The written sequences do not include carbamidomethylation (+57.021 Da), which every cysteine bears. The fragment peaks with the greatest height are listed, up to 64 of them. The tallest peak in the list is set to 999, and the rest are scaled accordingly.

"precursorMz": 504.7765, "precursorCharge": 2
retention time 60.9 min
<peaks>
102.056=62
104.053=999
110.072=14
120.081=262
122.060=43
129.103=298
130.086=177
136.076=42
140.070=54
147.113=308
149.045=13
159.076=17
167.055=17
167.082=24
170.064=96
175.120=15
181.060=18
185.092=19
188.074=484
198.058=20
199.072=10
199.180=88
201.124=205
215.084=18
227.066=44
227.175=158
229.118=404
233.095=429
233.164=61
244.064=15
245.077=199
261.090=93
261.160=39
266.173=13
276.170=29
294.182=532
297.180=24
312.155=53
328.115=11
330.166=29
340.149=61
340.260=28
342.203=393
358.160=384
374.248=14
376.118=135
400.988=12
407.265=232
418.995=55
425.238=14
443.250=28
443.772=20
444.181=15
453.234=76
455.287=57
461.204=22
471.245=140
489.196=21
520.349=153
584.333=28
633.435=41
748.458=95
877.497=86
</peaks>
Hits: {"MEDILLFK": "99%"}
Modifications: none
Calculated monoisotopic mass: 1007.5362 Da
Mass error: +2.3 ppm
Intensity explained: 83%
Bond coverage: 7 of 7
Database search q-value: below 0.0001
Protein match: Deoxyribose-phosphate aldolase (deoC, A0AAE6IUU8)
Residues: 165-172
Precursor neutral mass: 1007.538 Da
Order taken from the database: none
Peak annotations:
147.113  y1
294.182  y2
407.265  y3
520.349  y4
633.435  y5
748.458  y6
877.497  y7
261.090  b2
376.118  b3
489.196  b4
129.103  y1-H2O
130.086  y1-NH3
276.170  y2-H2O
233.095  a2
461.204  a4
199.180  internal-IL-CO
201.124  internal-DI-CO
227.066  internal-ED-H2O
227.175  internal-IL
229.118  internal-DI
233.164  internal-LF-CO
245.077  internal-ED
261.160  internal-LF
340.149  internal-EDI-H2O
340.260  internal-ILL
342.203  internal-DIL
358.160  internal-EDI
455.287  internal-DILL
471.245  internal-EDIL
102.056  immonium E
104.053  immonium M
120.081  immonium F

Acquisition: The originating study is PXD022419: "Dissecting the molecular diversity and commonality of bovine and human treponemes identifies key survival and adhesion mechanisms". Sample conditions: material: cell pellet. Digest: trypsin. MS instrument: Q Exactive.